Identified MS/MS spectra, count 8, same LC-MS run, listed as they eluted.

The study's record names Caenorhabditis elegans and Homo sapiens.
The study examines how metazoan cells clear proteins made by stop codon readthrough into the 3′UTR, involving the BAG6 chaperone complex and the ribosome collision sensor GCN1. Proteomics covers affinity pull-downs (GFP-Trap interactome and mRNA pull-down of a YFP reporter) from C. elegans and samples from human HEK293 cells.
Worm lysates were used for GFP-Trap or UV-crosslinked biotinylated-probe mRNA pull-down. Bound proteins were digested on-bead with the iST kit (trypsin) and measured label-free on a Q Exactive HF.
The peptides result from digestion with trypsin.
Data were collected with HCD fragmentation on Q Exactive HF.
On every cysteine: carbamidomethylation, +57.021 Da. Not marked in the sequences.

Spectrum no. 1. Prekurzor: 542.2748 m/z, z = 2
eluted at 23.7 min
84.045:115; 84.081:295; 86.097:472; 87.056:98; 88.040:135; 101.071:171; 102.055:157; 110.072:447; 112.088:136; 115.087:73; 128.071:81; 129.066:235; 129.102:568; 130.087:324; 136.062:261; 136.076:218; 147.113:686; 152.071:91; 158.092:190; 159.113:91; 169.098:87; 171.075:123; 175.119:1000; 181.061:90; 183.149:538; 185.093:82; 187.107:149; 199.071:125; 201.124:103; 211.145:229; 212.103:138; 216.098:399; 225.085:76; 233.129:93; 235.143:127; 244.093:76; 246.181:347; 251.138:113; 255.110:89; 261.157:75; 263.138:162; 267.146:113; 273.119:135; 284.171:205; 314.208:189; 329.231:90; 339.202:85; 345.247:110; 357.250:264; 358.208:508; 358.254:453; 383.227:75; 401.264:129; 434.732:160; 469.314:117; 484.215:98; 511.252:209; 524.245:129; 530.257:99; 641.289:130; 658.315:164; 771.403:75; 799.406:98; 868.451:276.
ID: TNPIQGDPNK
Reliability: very high, 99%
Interpreted peaks:
ion	m/z
immonium Q-NH3	84.045
immonium K-NH3	84.081
immonium L/I	86.097
immonium N	87.056
immonium D	88.040
immonium Q	101.071
y_1-H2O	129.102
y_1-NH3	130.087
y_1	147.113
b_2-NH3	199.071
b_2	216.098
y_2	261.157
int PIQ	339.202
y_3	358.208
y_8^2	434.732
int PIQGD	511.252
y_5	530.257
y_6-NH3	641.289
y_6	658.315
y_7	771.403
y_8	868.451

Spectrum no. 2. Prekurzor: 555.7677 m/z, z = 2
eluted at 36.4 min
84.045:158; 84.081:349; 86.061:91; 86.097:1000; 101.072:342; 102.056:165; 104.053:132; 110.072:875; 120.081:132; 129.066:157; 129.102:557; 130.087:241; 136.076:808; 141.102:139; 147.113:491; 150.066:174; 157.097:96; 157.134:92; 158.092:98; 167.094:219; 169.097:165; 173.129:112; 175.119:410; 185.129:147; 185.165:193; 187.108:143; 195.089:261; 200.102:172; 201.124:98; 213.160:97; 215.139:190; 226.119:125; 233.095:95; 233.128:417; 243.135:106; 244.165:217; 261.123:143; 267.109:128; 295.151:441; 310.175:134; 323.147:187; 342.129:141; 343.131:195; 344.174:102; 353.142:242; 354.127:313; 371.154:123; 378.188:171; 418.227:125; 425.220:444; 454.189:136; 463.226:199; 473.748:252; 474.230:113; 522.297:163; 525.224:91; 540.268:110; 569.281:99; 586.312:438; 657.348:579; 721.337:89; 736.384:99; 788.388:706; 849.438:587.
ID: GAGHMAPQWR
Reliability: very high, 99%
Interpreted peaks:
ion	m/z
immonium Q-NH3	84.045
a_2	101.072
immonium M	104.053
immonium H	110.072
b_2	129.066
a_3	158.092
y_1	175.119
a_4	295.151
b_4	323.147
y_2-NH3	344.174
b_5	454.189
y_7^2	463.226
b_6	525.224
y_4-NH3	569.281
y_4	586.312
y_5	657.348
y_6	788.388

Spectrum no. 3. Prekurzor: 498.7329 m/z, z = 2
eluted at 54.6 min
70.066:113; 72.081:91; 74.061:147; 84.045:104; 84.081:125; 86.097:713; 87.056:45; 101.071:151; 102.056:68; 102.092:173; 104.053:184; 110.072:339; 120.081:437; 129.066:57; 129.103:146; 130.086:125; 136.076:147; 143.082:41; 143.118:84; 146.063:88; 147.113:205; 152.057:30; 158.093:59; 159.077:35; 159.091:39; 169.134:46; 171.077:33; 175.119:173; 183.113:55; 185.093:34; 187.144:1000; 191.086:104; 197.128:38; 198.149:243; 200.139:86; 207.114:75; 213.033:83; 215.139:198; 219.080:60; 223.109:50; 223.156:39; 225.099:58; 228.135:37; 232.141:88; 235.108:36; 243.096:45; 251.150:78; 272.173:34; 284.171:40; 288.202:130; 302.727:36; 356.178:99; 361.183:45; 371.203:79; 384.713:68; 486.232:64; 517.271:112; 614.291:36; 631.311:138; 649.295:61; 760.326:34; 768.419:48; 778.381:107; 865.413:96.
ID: MSFNGVEGR
Reliability: very high, 99%
Interpreted peaks:
ion	m/z
immonium V	72.081
immonium E-H2O	84.045
immonium N	87.056
immonium E	102.056
immonium M	104.053
immonium F	120.081
y_1-NH3	158.093
y_1	175.119
a_2	191.086
b_2	219.080
y_2	232.141
y_3	361.183
y_5	517.271
y_6-NH3	614.291
y_6	631.311
y_7	778.381
y_8	865.413

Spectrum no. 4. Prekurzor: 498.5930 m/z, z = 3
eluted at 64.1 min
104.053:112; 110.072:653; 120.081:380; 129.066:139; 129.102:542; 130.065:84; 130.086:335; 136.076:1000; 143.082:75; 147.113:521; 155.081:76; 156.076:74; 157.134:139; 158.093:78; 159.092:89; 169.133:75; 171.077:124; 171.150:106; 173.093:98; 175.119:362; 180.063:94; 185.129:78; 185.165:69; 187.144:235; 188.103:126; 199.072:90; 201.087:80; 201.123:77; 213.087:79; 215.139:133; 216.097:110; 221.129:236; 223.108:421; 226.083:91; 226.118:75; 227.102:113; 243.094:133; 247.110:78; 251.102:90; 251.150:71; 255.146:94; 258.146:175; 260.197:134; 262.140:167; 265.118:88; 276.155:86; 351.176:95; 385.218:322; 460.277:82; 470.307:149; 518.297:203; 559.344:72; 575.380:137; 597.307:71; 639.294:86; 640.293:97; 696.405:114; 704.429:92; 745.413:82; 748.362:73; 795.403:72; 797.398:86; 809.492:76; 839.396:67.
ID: NTENPEIHVAIEK
Reliability: very high, 99%
Interpreted peaks:
ion	m/z
immonium H	110.072
y_1-H2O	129.102
y_1-NH3	130.086
y_1	147.113
a_2	188.103
b_2-NH3	199.072
b_2	216.097
y_2-H2O	258.146
y_2	276.155
y_4	460.277
y_9^2	518.297
y_5	559.344
y_6	696.405
y_7	809.492

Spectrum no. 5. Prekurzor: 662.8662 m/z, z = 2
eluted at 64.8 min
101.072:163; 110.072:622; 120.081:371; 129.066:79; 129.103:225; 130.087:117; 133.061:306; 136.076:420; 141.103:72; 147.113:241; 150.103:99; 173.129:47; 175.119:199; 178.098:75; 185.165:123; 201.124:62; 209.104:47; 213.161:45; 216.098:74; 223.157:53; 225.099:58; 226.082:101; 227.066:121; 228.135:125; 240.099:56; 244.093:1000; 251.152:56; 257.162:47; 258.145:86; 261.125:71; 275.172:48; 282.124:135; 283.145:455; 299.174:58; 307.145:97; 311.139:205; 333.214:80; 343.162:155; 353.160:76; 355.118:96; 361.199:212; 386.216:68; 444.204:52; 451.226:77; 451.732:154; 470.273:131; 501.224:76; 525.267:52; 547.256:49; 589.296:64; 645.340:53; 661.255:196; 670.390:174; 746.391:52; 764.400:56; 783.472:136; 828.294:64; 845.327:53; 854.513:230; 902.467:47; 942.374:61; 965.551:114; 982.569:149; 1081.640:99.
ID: DQVQAISLHSVK
Reliability: very high, 99%
Interpreted peaks:
ion	m/z
immonium Q	101.072
immonium H	110.072
y_1-H2O	129.103
y_1-NH3	130.087
y_1	147.113
a_2	216.098
b_2-H2O	226.082
b_2-NH3	227.066
b_2	244.093
int VQA	299.174
y_3	333.214
b_3	343.162
y_4	470.273
y_6	670.390
y_7	783.472
y_8	854.513
y_9-NH3	965.551
y_9	982.569
y_10	1081.640

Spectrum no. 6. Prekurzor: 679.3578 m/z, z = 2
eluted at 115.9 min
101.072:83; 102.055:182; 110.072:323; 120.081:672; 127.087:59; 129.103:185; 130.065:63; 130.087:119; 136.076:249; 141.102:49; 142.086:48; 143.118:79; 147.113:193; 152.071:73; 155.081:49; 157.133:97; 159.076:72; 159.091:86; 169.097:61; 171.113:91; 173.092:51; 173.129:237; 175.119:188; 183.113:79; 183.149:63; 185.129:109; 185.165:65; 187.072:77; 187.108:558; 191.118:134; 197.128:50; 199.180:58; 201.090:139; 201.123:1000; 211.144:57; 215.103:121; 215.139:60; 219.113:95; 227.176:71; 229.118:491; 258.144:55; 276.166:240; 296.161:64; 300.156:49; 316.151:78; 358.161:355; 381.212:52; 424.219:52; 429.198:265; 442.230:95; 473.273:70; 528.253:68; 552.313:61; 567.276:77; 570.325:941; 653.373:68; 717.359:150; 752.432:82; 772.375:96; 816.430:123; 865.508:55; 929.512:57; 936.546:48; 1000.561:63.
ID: DLEAIVM[+15.9949]PPTQK
Reliability: very high, 99%
Interpreted peaks:
ion	m/z
immonium Q	101.072
immonium E	102.055
y_1-H2O	129.103
y_1-NH3	130.087
y_1	147.113
int AI-CO	157.133
int AI	185.129
a_2	201.123
b_2	229.118
y_2-NH3	258.144
int PPT	296.161
b_3	358.161
int PPTQ	424.219
b_4	429.198
y_4	473.273
y_5-H2O	552.313
y_5	570.325
y_6	717.359
y_7-CH4SO	752.432
y_7	816.430
y_8	929.512
y_9-CH4SO	936.546

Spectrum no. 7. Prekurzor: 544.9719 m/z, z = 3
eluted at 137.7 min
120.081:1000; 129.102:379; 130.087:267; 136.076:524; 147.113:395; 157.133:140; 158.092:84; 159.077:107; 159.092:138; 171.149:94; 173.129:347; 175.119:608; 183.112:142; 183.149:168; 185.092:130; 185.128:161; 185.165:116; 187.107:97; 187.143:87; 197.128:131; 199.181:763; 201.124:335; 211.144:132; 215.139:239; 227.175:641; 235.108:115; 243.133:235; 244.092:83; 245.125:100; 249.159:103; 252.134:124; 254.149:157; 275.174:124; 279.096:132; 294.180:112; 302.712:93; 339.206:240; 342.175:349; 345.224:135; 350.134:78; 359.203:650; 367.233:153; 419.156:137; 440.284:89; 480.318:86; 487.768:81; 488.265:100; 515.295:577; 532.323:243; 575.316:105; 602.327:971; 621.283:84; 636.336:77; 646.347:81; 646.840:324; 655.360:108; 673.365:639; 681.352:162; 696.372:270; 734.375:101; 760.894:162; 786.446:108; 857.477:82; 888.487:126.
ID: LLIYAASDLASGVPSR
Reliability: high, 90%
Interpreted peaks:
ion	m/z
immonium Y	136.076
int LA-CO	157.133
y_1-NH3	158.092
int AS	159.077
y_1	175.119
int PS	185.092
int LA	185.128
int VP	197.128
a_2	199.181
b_2	227.175
int YA	235.108
y_2-NH3	245.125
int GVP	254.149
y_3-NH3	342.175
y_3	359.203
y_5	515.295
y_6	602.327
y_7	673.365
y_8	786.446

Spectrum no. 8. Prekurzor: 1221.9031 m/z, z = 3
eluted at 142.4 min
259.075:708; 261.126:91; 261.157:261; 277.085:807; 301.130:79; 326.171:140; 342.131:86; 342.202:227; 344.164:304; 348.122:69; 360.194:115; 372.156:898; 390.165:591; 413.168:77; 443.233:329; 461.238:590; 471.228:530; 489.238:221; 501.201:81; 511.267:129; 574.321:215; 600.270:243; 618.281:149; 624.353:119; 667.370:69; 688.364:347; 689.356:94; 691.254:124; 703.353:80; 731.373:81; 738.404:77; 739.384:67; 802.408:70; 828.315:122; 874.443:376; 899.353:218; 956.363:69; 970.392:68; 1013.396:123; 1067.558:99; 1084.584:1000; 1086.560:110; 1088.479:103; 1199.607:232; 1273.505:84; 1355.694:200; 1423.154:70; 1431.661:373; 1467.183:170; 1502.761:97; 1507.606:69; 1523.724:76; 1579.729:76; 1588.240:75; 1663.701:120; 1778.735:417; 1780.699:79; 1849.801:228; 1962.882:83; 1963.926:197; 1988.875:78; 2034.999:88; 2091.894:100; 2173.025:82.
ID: EM[+15.9949]LVELAPEDAYDHAGGPYSFGVDPIWNIAENK
Reliability: very high, 99%
Interpreted peaks:
ion	m/z
b_2-H2O	259.075
int M[+15.9949]L	261.126
y_2	261.157
b_2	277.085
int WN	301.130
b_3-CH4SO	326.171
int PED	342.131
int LVE	342.202
int M[+15.9949]LV	360.194
b_3-H2O	372.156
b_3	390.165
int APED	413.168
y_4-H2O	443.233
y_4	461.238
b_4-H2O	471.228
b_4	489.238
int PIWN	511.267
y_5	574.321
b_5-H2O	600.270
b_5	618.281
int PIWNI	624.353
b_6-CH4SO	667.370
y_6	688.364
int PEDAYD	691.254
b_6	731.373
b_7-CH4SO	738.404
b_7	802.408
y_7	874.443
y_9-NH3	1067.558
y_9	1084.584
y_10	1199.607
y_12	1355.694
y_26-NH3^2	1423.154
y_26^2	1431.661
y_27^2	1467.183
y_13	1502.761
y_28^2	1523.724
y_29-NH3^2	1579.729
y_29^2	1588.240
y_19	2034.999